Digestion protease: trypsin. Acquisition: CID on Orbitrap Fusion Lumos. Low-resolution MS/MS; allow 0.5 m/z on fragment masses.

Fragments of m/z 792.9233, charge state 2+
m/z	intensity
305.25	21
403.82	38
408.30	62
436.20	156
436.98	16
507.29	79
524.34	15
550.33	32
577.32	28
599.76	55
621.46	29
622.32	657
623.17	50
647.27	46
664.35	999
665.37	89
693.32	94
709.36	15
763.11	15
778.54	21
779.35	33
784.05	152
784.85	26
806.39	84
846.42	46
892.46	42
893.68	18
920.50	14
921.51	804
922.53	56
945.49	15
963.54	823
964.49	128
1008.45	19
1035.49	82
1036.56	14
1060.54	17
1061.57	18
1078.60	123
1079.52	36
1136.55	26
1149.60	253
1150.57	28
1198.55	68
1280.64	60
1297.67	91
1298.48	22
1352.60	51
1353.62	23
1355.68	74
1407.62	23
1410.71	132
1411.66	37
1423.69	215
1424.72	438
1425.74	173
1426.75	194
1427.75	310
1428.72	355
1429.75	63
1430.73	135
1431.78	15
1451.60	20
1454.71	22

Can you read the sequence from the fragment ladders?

A neutral mass of 1583.832 Da follows from the precursor at m/z 792.9233 with charge 2+.

y ions, from the C-terminus, starting at water plus a proton (19.018):
y ion 550.33: +531.31 = maybe K(+304.21) + V; order not shown
y ion 664.35: +114.02 = N
y ion 779.35: +115.00 = D
y ion 892.46: +113.11 = L/I
y ion 963.54: +71.08 = A
y ion 1078.60: +115.06 = D
y ion 1149.60: +71.00 = A
From: last y ion; to: whole peptide (MH+); difference: 435.24 = M with the terminal +304.21

b series, read from the N-terminus, starting from a proton (1.007):
b1 436.20: +435.19 = M with the terminal +304.21
b2 507.29: +71.09 = A
b3 622.32: +115.03 = D
b4 693.32: +71.00 = A
b5 806.39: +113.07 = L/I
b6 921.51: +115.12 = D
b7 1035.49: +113.98 = N
b8 1198.55: +163.06 = Y
b9 1297.67: +99.12 = V
b10 1410.71: +113.04 = L/I
Gap from the last b ion to MH+ - H2O: 156.12 = R

The match is the peptide [TMTpro]-MADALDNYVIR. Its calculated mass is 1583.830 Da. Telling L from I takes more than these masses.

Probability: 99%
Marked peaks: 408.30: a1, 436.20: b1, 507.29: b2, 550.33: y4, 622.32: b3, 623.17: b3 isotope, 647.27: y5-NH3, 664.35: y5, 693.32: b4, 779.35: y6, 784.05: parent-H2O++, 806.39: b5, 892.46: y7, 921.51: b6, 922.53: b6 isotope, 945.49: y8-H2O, 963.54: y8, 964.49: y8 isotope, 1035.49: b7, 1036.56: b7 isotope, 1060.54: y9-H2O, 1078.60: y9, 1079.52: y9 isotope, 1149.60: y10, 1150.57: y10 isotope, 1198.55: b8, 1280.64: b9-NH3, 1297.67: b9, 1298.48: b9 isotope, 1410.71: b10, 1411.66: b10 isotope